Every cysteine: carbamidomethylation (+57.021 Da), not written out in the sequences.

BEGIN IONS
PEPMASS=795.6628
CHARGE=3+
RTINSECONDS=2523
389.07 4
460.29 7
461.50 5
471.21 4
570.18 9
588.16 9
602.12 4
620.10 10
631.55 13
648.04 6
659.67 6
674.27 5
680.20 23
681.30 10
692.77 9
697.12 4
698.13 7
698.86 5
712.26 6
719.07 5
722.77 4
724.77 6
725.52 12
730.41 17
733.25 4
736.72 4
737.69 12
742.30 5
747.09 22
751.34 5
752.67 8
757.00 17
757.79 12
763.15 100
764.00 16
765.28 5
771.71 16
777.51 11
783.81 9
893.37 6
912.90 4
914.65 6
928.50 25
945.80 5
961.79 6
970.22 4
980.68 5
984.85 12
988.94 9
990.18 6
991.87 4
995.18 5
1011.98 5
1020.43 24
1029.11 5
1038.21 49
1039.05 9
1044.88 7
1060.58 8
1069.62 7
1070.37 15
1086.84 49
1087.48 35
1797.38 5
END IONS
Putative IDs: {"VIS[+79.9663]DSESDIGGS[+79.9663]DVEFKPDTK": "30%", "VISDSES[+79.9663]DIGGS[+79.9663]DVEFKPDTK": "30%", "VISDS[+79.9663]ESDIGGS[+79.9663]DVEFKPDTK": "30%"}
Measured neutral mass: 2383.967 Da
Assignments for the leading candidate:
460.29 → y4
588.16 → y5 +K
680.20 → y12²⁺
736.72 → y13²⁺ +I
602.12 → y16³⁺ +ESD
1086.84 → y19²⁺ +S[+79.9663]DS
1011.98 → b18²⁺
1069.62 → b19²⁺ +D
631.55 → y12-H3PO4²⁺
893.37 → y16-H2O²⁺
1038.21 → y19-H3PO4²⁺
928.50 → b9-H3PO4
914.65 → b17-H3PO4²⁺
1020.43 → b19-H3PO4²⁺
752.67 → b14-H2O²⁺ or b14-NH3²⁺
1060.58 → y9-H2O or b19-H2O²⁺
763.15 → precursor-H3PO4³⁺

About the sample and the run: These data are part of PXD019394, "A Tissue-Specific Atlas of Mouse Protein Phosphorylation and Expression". The sample was obtained from Mus musculus. The sample: run type: fraction series; material: testis; extract: phosphopeptides, SCX-IMAC enrichment; fraction: 4. Digestion protease: trypsin. Which instrument and fragmentation? LTQ Orbitrap and CID. Fragment masses are of low resolution, good to about 0.5 m/z.